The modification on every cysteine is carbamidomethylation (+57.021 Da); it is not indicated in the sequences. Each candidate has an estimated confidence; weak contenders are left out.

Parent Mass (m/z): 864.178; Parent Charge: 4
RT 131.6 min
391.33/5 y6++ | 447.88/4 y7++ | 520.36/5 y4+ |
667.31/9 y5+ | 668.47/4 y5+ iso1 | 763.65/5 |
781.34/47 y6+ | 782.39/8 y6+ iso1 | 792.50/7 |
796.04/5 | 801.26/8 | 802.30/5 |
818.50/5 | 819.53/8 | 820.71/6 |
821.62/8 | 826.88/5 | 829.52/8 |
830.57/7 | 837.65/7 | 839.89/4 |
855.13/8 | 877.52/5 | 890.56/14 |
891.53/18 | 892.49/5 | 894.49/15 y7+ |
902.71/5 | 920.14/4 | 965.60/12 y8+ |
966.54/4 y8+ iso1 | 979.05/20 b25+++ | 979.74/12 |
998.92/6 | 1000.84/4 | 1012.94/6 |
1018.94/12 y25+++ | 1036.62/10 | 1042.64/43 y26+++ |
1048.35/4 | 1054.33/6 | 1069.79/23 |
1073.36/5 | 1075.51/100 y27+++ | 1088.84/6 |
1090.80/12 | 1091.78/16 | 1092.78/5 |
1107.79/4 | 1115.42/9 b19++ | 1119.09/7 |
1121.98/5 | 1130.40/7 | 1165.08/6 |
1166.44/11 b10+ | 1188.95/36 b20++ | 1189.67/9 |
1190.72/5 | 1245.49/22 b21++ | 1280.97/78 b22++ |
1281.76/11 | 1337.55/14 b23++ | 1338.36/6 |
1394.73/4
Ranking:
  VMVADYQFDPLKNQITHIDFLAINM[+15.9949]SEER (confidence 99%)
Modifications: oxidation on M25 | Formula: C153H237N39O48S2 | Share of listed intensity explained: 58% | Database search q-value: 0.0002 | Observed mass: 3452.683 Da

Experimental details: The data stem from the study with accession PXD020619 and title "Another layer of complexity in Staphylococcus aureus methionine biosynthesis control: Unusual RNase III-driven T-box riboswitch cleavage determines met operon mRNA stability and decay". The sample is from Staphylococcus aureus subsp. aureus str. Newman. Experimental condition: strain: Newman; material: cells; medium: chemically defined medium without methionine; treatment: methionine addition after methionine deprivation; dose: 10 mM methionine; time: 60 min after methionine addition; method: Orbitrap Elite, label-free. Proteins were digested with trypsin. Ions fragmented via CID. Low-resolution MS/MS; allow 0.5 m/z on fragment masses.